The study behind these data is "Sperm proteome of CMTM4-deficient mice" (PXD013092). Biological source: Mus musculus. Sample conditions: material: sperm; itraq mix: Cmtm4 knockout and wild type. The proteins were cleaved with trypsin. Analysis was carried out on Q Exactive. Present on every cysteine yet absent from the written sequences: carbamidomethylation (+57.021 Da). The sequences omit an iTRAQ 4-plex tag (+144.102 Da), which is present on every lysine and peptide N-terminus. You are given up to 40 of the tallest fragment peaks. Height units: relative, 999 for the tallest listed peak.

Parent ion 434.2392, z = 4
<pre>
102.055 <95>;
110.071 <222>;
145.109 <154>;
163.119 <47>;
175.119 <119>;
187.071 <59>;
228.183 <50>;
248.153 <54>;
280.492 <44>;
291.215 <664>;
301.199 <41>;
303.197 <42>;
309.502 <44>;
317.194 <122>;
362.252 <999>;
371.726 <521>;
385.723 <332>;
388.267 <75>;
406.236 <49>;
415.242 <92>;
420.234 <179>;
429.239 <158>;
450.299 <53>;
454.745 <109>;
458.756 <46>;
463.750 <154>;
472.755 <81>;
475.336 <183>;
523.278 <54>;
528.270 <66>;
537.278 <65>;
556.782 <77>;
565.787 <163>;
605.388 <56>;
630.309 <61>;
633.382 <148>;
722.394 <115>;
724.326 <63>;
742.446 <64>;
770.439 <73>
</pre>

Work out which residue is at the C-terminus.
Residue: lysine (K).

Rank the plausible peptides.
1) KSEHSSEGELAK (99%)

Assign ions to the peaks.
{"immonium E": 102.055, "immonium H": 110.071, "tag ion": 145.109, "internal-EG": 187.071, "y1": 291.215, "b3++": 317.194, "y2": 362.252, "b4++": 385.723, "b5-H2O++": 420.234, "b5++": 429.239, "b6-H2O++": 463.750, "b6++": 472.755, "y3": 475.336, "b7-H2O++": 528.270, "b7++": 537.278, "b8-H2O++": 556.782, "b8++": 565.787, "a3": 605.388, "b9++": 630.309, "b3": 633.382, "a4": 742.446, "b4": 770.439}

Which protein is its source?
Basigin (Bsg, P18572), residues 228 to 239.

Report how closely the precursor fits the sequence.
Taking 434.2403 as the calculated m/z, the error equals -2.5 ppm.

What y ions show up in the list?
y1, y2 and y3.

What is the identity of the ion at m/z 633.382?
You are looking at b3 at m/z 633.382, which corresponds to the first 3 residues (KSE), charge 1+.